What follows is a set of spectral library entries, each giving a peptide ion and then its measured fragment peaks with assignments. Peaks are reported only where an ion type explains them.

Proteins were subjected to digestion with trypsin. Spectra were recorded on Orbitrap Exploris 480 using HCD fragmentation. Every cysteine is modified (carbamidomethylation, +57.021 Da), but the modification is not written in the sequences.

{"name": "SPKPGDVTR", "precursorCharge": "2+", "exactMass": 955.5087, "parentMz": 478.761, "peak_list": [[101.107, 1, "imm. K"], [112.087, 1, "imm. R-NH3"], [157.097, 22, "a2"], [158.092, 1, "y1-NH3"], [175.119, 9, "y1"], [185.092, 16, "b2"], [226.155, 20, "int(PK)"], [237.123, 2, "y4-NH3^2+"], [259.140, 1, "y2-NH3"], [295.176, 6, "b3-H2O"], [313.187, 10, "b3"], [322.672, 5, "y6^2+"], [375.235, 7, "y3"], [377.714, 1, "y7-H2O^2+"], [378.206, 3, "y7-NH3^2+"], [386.719, 20, "y7^2+"], [435.246, 5, "y8^2+"], [469.754, 2, "precursor-H2O^2+"], [547.285, 5, "y5"], [582.290, 2, "b6"], [627.308, 2, "y6-NH3"], [644.337, 100, "y6"], [772.431, 13, "y7"]]}
Confidence: very high, 99%

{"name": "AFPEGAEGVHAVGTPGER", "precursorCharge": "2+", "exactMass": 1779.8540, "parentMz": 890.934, "peak_list": [[120.081, 8, "imm. F"], [175.119, 8, "y1"], [191.118, 11, "a2"], [199.107, 2, "int(TP)"], [219.113, 4, "b2"], [227.103, 6, "int(PE)"], [284.124, 4, "int(PEG)"], [355.161, 5, "int(PEGA)"], [458.236, 15, "y4"], [462.237, 2, "y9^2+"], [484.204, 6, "int(PEGAE)"], [541.228, 2, "int(PEGAEG)"], [559.284, 3, "y5"], [573.269, 2, "b6"], [604.805, 2, "y12^2+"], [605.306, 2, "y12^2+ isotope"], [616.305, 19, "y6"], [668.834, 11, "y14^2+"], [715.374, 10, "y7"], [772.876, 8, "y16-H2O^2+"], [781.882, 100, "y16^2+"], [786.410, 14, "y8"], [855.417, 6, "y17^2+"], [858.400, 3, "b9"], [881.932, 4, "precursor-H2O^2+"], [882.425, 4, "precursor-NH3^2+"], [923.469, 25, "y9"], [995.456, 4, "b10"], [1022.538, 4, "y10"], [1066.492, 3, "b11"], [1079.559, 13, "y11"], [1165.562, 5, "b12"], [1208.602, 8, "y12"], [1279.639, 3, "y13"], [1323.635, 2, "b14"], [1336.661, 7, "y14"], [1465.703, 3, "y15"], [1562.756, 7, "y16"]]}
Confidence: very high, 99%

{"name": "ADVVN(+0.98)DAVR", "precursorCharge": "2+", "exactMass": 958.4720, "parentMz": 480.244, "peak_list": [[159.076, 40, "a2"], [171.149, 18, "int(VV-CO)"], [175.119, 17, "y1"], [187.071, 24, "b2"], [187.108, 10, "int(DV-CO)"], [199.144, 6, "int(VV)"], [215.103, 6, "int(DV)"], [258.145, 6, "a3"], [286.140, 26, "b3"], [345.225, 18, "y3"], [460.251, 24, "y4"], [575.278, 89, "y5"], [674.347, 100, "y6"], [773.415, 27, "y7"], [888.443, 8, "y8"]]}
Confidence: very high, 99%

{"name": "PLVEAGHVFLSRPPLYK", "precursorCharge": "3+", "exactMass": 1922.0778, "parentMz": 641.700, "peak_list": [[110.071, 29, "imm. H"], [120.081, 45, "imm. F"], [129.102, 29, "y1-H2O"], [130.086, 12, "y1-NH3"], [136.076, 33, "imm. Y"], [147.113, 25, "y1"], [183.149, 100, "a2"], [211.144, 78, "b2"], [310.177, 13, "y2"], [310.212, 13, "b3"], [352.690, 22, "b7^2+"], [617.366, 19, "y5"], [678.894, 13, "y11^2+"], [707.406, 12, "y12^2+"], [742.924, 18, "y13^2+"], [798.941, 12, "b15-NH3^2+"], [856.977, 71, "y15^2+"], [860.499, 17, "y7"], [913.519, 26, "y16^2+"], [914.021, 34, "y16^2+ isotope"], [973.585, 18, "y8"], [1120.653, 56, "y9"], [1219.719, 16, "y10"]]}
Confidence: very high, 99%

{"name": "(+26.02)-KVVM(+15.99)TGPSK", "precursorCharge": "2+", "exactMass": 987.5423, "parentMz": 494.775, "peak_list": [[127.123, 24, "a1"], [129.102, 41, "y1-H2O"], [130.086, 16, "y1-NH3"], [147.113, 46, "y1"], [155.118, 43, "b1"], [254.186, 10, "b2"], [331.198, 12, "y3"], [388.219, 11, "y4"], [462.779, 84, "precursor-CH4SO^2+"], [485.775, 9, "precursor-H2O^2+"], [486.265, 100, "precursor-NH3^2+"], [489.268, 11, "y5"], [658.362, 9, "b6"], [671.372, 26, "y7-CH4SO"], [735.371, 37, "y7"], [770.440, 12, "y8-CH4SO"], [834.438, 19, "y8"]]}
Confidence: high, 85%